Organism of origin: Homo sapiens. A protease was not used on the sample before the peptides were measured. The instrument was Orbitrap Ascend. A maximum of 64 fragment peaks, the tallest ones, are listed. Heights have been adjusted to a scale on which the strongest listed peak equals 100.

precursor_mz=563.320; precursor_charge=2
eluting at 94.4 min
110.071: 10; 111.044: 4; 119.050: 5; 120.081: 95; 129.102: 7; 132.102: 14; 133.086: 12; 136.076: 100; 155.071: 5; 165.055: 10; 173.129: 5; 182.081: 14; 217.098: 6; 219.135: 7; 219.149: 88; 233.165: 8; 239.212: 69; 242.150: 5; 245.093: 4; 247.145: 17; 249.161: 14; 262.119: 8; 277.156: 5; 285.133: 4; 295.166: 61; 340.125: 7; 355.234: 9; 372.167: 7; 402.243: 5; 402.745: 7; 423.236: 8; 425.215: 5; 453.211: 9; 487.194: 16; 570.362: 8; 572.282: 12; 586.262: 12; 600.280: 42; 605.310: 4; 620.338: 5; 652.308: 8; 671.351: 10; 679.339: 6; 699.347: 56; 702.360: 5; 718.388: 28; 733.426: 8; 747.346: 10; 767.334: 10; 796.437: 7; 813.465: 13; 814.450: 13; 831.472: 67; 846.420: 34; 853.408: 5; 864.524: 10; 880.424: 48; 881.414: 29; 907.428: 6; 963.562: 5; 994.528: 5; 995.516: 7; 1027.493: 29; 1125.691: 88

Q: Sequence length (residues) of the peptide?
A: Length: 9 residues.

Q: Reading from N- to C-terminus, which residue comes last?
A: That is leucine or isoleucine (L/I).

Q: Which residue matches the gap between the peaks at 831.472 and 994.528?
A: The interval measures 163.056 and matches tyrosine (Y), residue mass 163.063.

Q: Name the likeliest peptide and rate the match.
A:
1. FNSKQLLYL	firm, 98%

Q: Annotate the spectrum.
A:
mz,ion
120.081,immonium F
132.102,y1
136.076,immonium Y
245.093,b2-NH3
262.119,b2
277.156,y2-H2O
295.166,y2
355.234,internal QLL
605.310,b5
718.388,b6
813.465,b7-H2O
814.450,b7-NH3
831.472,b7
864.524,y7
994.528,b8

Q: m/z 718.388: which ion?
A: m/z 718.388 corresponds to b6, i.e. the first 6 residues (FNSKQL), charge 1+.

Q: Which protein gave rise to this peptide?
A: Protein tyrosine phosphatase type IVA 1 (PTP4A1, Q93096), residues 141 to 149 (not unique: other genes encoding it, 1).

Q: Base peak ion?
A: Ion: immonium Y. m/z: 136.076. Corresponds to the immonium ion of tyrosine.